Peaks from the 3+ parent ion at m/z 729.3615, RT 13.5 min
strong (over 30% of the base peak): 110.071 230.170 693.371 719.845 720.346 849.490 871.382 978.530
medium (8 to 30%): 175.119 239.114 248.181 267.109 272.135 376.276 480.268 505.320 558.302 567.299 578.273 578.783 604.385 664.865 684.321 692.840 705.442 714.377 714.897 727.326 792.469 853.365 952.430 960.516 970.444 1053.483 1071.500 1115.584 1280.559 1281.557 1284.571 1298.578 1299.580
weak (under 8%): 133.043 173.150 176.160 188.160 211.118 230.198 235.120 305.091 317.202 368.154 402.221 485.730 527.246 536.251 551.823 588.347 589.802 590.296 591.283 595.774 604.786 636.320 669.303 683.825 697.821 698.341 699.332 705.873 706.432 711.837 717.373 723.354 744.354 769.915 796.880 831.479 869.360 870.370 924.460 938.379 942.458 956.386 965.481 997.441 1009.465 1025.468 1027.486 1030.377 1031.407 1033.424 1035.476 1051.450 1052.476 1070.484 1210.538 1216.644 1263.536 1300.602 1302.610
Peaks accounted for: no ion series assigned
Ranking: not identified
Measured neutral mass: 2185.063 Da

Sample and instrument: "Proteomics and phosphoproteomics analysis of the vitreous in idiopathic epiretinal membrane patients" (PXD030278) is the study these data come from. Sample species: Homo sapiens. Conditions of this sample: material: vitreous humor. The digestion used trypsin. How were the spectra acquired? On Orbitrap Exploris 480, using HCD.